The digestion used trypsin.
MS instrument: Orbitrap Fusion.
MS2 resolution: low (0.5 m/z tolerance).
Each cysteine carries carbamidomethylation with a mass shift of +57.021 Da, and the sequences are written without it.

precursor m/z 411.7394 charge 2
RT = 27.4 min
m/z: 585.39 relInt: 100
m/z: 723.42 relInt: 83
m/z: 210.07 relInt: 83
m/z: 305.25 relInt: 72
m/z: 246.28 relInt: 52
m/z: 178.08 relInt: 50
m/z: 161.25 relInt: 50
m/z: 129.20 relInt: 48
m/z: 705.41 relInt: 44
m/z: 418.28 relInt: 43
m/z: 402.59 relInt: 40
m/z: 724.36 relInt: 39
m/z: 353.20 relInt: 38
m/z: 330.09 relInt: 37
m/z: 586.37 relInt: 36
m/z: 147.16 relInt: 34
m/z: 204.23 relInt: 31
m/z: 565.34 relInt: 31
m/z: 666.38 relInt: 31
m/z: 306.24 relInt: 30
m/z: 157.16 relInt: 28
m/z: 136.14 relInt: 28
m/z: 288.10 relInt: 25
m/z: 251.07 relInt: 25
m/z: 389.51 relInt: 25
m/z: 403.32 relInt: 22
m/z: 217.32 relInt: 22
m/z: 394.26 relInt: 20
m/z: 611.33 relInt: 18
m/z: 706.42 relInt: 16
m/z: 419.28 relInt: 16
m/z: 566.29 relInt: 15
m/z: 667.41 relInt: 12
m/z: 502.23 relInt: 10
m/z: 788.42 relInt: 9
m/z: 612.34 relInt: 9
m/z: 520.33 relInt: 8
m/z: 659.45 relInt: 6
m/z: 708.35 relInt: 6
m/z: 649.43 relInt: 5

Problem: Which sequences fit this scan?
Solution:
* VGTFITGK, firm

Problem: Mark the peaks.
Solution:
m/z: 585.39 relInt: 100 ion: unassigned
m/z: 723.42 relInt: 83 ion: y7+
m/z: 210.07 relInt: 83 ion: unassigned
m/z: 305.25 relInt: 72 ion: y3+
m/z: 246.28 relInt: 52 ion: unassigned
m/z: 178.08 relInt: 50 ion: unassigned
m/z: 161.25 relInt: 50 ion: unassigned
m/z: 129.20 relInt: 48 ion: a2+ or y1-H2O+
m/z: 705.41 relInt: 44 ion: unassigned
m/z: 418.28 relInt: 43 ion: y4+
m/z: 402.59 relInt: 40 ion: parent-H2O++
m/z: 724.36 relInt: 39 ion: y7+ 13C
m/z: 353.20 relInt: 38 ion: unassigned
m/z: 330.09 relInt: 37 ion: unassigned
m/z: 586.37 relInt: 36 ion: unassigned
m/z: 147.16 relInt: 34 ion: y1+
m/z: 204.23 relInt: 31 ion: y2+
m/z: 565.34 relInt: 31 ion: y5+
m/z: 666.38 relInt: 31 ion: y6+
m/z: 306.24 relInt: 30 ion: unassigned
m/z: 157.16 relInt: 28 ion: b2+
m/z: 136.14 relInt: 28 ion: unassigned
m/z: 288.10 relInt: 25 ion: y3-NH3+
m/z: 251.07 relInt: 25 ion: unassigned
m/z: 389.51 relInt: 25 ion: unassigned
m/z: 403.32 relInt: 22 ion: unassigned
m/z: 217.32 relInt: 22 ion: unassigned
m/z: 394.26 relInt: 20 ion: unassigned
m/z: 611.33 relInt: 18 ion: unassigned
m/z: 706.42 relInt: 16 ion: unassigned
m/z: 419.28 relInt: 16 ion: y4+ 13C
m/z: 566.29 relInt: 15 ion: y5+ 13C
m/z: 667.41 relInt: 12 ion: y6+ 13C
m/z: 502.23 relInt: 10 ion: unassigned
m/z: 788.42 relInt: 9 ion: unassigned
m/z: 612.34 relInt: 9 ion: unassigned
m/z: 520.33 relInt: 8 ion: unassigned
m/z: 659.45 relInt: 6 ion: b7-NH3+
m/z: 708.35 relInt: 6 ion: unassigned
m/z: 649.43 relInt: 5 ion: y6-NH3+

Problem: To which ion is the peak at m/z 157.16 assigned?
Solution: Ion: b2+. m/z: 157.16. Corresponds to the first 2 residues (VG), charge 1+.